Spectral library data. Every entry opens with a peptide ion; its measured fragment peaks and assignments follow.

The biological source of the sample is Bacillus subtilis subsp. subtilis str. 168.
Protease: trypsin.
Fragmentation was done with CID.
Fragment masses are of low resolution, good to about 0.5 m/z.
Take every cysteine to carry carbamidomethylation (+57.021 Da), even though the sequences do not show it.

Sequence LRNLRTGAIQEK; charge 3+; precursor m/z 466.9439
147.06,3 "y1"
240.17,5
258.12,6 "y2-H2O"
327.46,4
341.94,3
405.43,3
428.06,2
436.14,3
442.03,10 "b8²⁺"
443.99,3
444.73,11
445.50,7
446.87,4
449.12,7
452.37,10
455.34,8
457.52,18
458.16,6
461.06,6
484.35,14
497.64,4
498.44,34 "b9²⁺"
507.00,8
508.27,4 "y9²⁺"
548.43,9
562.50,61 "b10²⁺"
565.33,8 "y10²⁺"
589.34,3
604.57,3
605.56,3
613.00,27
614.04,6
618.26,11 "b11-H2O²⁺ or b11-NH3²⁺"
618.93,5
625.93,3
627.04,100 "b11²⁺"
627.85,9
635.73,30
636.42,15 "b5-NH3"
746.43,3 "y7"
Estimated probability: 0.99

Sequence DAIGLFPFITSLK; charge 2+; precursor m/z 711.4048
300.13,6 "b3"
357.19,8 "b4"
368.21,4
425.24,4
442.27,8 "a5"
448.26,6 "y4"
470.21,21 "b5"
528.29,6
565.52,4
589.37,4 "a6"
599.42,5 "b6-H2O"
617.35,29 "b6"
618.43,24
619.44,6
658.20,12
683.43,5
684.42,5
689.30,4
690.41,7 "y6-H2O"
693.40,8
694.23,7
696.33,9 "b7-H2O"
702.35,10 "prec-H2O²⁺"
769.05,4
803.42,4
805.54,79 "y7"
846.51,4
853.70,5
854.49,5
877.21,5
880.92,19
881.68,6
902.74,4
935.68,6
936.76,6
952.62,100 "y8"
959.17,5
974.67,6 "b9"
1065.73,12 "y9"
1122.74,49 "y10"
Estimated probability: 0.99

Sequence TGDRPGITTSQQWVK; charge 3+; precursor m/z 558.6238
349.37,6 "b7²⁺"
399.87,15 "b8²⁺"
429.81,6 "y7-H2O²⁺"
432.35,10 "y3"
438.96,11 "y7²⁺"
441.47,11 "b9-H2O²⁺"
450.33,9 "b9²⁺"
487.01,8
489.37,12 "y8²⁺"
493.96,8 "b10²⁺"
514.68,5
515.46,16
516.37,8
527.14,5 "b5"
528.23,7
536.72,12
537.52,13
538.42,9
540.25,11
541.30,20
542.31,13
543.31,5
544.35,14
546.80,100
547.50,9
549.16,11
549.94,29
688.40,16 "y5"
689.49,5 "y5 isotope"
697.35,14 "b7"
701.09,6 "y12²⁺"
715.12,10 "b13²⁺"
755.68,7
758.59,7 "y13²⁺"
764.62,31 "b14²⁺"
775.42,18 "y6"
776.53,6 "y6 isotope"
798.50,8 "b8"
858.60,6
876.50,11 "y7"
Estimated probability: 0.99

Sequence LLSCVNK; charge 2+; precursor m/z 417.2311
199.10,26 "a2"
226.25,2
227.09,21 "b2"
304.20,2 "y5²⁺"
328.99,6
331.24,2
351.53,2
360.43,3 "y3"
373.14,3
374.28,2
380.20,1
385.39,3
386.51,3
389.31,2
390.51,2
394.50,5
395.47,12
396.57,2
399.37,11
400.20,5
401.83,3
402.85,2
405.77,4
408.19,85 "prec-H2O²⁺"
409.21,2
410.75,2
459.40,2
502.90,9
520.28,2
551.10,1
552.37,3
573.32,2 "b5"
588.42,2
589.35,2
606.42,5
607.31,100 "y5"
608.38,2 "y5 isotope"
688.46,2
719.33,2
720.48,4 "y6"
Estimated probability: 0.99

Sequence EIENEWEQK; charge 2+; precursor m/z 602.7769
215.18,10 "a2"
225.03,11
244.17,14
275.14,12 "y2"
354.26,15 "b3-H2O"
386.16,21 "y3-H2O"
404.19,38 "y3"
468.16,19 "b4-H2O"
472.96,16
481.64,15 "y7²⁺"
502.83,11
553.00,12
559.35,46
567.32,43
572.54,21
573.39,12
576.09,17
580.93,100
581.95,18
584.61,50
585.34,82
587.84,10
590.28,87 "y4"
593.68,83 "prec-H2O²⁺"
594.41,55
719.37,44 "y5"
747.55,13
783.29,34 "b6-H2O"
815.39,12 "y6-H2O"
816.37,12 "y6-NH3"
833.36,64 "y6"
894.52,19
895.48,16
905.39,12
912.41,21 "b7-H2O"
924.58,10
962.49,46 "y7"
1004.58,10
1057.58,22 "y8-H2O"
1058.63,21
Estimated probability: 0.99

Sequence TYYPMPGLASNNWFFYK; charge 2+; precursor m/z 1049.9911
604.33,4 "y4"
638.32,5 "b5-H2O"
656.28,7 "b5"
657.33,4 "b5 isotope"
722.62,52 "y12²⁺"
788.31,5
828.02,6
836.63,100 "y14²⁺"
918.20,96 "y15²⁺"
918.86,6
923.58,7 "b8"
989.58,3
994.63,8 "b9"
1006.84,3
1015.04,7
1019.45,3
1020.34,3
1024.59,3
1026.37,3
1028.39,14
1029.36,5
1032.64,4
1033.50,5
1036.31,6
1105.59,15 "y8"
1106.67,9 "y8 isotope"
1176.55,18 "y9"
1177.70,12
1187.67,3
1195.93,9 "b11"
1196.84,3 "b11 isotope"
1280.69,3
1287.61,3
1443.84,55 "y12"
1444.78,36 "y12 isotope"
1468.67,3
1495.93,3 "b13"
1574.72,3 "y13"
1672.15,19 "y14"
1673.00,9 "y14 isotope"
Estimated probability: 0.99